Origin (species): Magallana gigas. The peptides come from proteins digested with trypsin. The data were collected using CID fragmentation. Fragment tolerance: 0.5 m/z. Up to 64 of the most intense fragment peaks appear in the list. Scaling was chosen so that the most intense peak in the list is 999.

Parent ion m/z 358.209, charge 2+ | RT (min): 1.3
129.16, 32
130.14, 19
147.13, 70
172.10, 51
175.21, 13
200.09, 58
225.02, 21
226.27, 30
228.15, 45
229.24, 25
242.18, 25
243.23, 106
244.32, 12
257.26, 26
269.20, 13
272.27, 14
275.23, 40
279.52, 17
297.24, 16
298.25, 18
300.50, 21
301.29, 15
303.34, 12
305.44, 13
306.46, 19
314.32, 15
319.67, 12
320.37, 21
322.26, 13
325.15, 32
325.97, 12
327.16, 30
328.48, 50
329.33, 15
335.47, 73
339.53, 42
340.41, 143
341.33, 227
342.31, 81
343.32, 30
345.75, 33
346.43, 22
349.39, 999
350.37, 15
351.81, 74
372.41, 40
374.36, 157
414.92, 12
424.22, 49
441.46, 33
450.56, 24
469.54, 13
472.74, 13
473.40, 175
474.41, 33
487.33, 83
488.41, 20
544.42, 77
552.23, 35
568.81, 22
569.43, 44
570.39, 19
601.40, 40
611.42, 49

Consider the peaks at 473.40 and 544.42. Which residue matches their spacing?
Between the peaks lies a gap of 71.02, matching alanine (A), for which the residue mass is 71.04.

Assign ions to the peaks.
147.13 → y1
275.23 → y2
374.36 → y3
473.40 → y4
544.42 → y5
601.40 → y6
172.10 → b2
243.23 → b3
342.31 → b4
441.46 → b5
569.43 → b6
129.16 → y1-H2O
257.26 → y2-H2O
226.27 → b3-NH3
325.15 → b4-NH3
424.22 → b5-NH3
349.39 → parent-H2O++
474.41 → y4 isotope
570.39 → b6 isotope

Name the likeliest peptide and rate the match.
  NGAVVQK (prob. 99%)

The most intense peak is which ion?
The peak at m/z 349.39 belongs to parent-H2O++, i.e. the whole peptide after loss of water.

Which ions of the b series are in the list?
b2, b3, b4, b5 and b6.

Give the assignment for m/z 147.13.
Peak at m/z 147.13, assigned y1: the last residue (K), charge 1+.